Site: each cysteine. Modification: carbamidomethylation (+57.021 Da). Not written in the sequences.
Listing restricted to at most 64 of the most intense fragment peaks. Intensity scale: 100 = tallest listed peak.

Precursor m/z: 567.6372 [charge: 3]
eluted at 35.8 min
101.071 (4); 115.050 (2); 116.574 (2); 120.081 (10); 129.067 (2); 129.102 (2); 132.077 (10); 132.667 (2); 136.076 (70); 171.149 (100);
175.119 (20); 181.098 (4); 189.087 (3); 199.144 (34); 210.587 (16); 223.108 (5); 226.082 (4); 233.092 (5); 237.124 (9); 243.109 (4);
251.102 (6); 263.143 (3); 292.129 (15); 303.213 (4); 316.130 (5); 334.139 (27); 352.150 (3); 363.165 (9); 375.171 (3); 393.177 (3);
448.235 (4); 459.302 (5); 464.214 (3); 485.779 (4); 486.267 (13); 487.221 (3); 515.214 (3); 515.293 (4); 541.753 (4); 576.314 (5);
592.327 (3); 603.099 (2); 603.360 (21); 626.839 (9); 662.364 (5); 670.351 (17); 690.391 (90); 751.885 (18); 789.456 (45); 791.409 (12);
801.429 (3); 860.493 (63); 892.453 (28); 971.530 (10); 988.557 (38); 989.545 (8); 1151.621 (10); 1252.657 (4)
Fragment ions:
459.302 → y5
603.360 → y7
690.391 → y8
789.456 → y9
860.493 → y10
988.557 → y11
1151.621 → y12
576.314 → y12(2+)
1252.657 → y13
626.839 → y13(2+)
670.351 → y14(2+)
751.885 → y15(2+)
801.429 → y16(2+)
199.144 → b2
971.530 → y11-NH3
485.779 → y11-H2O(2+)
486.267 → y11-NH3(2+)
171.149 → a2
189.087 → internal-ST
263.143 → internal-VY
101.071 → immonium Q
136.076 → immonium Y
Leading candidate: VVYSTYQAVSGSGVKGV [high, 90%]
Molecular formula: C76H121N19O25
Monoisotopic mass: 1699.8781 Da
Backbone bonds with an ion: 11 of 16
Protein match: Aspartate-semialdehyde dehydrogenase (asd, Q17ZW9)
Position in protein: 152-168
Organism: Clostridioides difficile
Termini: one end was not made by the enzyme
Stretches of unproven order: G11-S12, G13-V17

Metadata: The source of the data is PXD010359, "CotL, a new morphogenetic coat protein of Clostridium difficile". organism=Clostridioides difficile 630. Experimental condition: strain: 630; material: spores; extract: total spore proteins, urea 8 M. Digestion: trypsin. These are HCD spectra acquired on Q Exactive HF.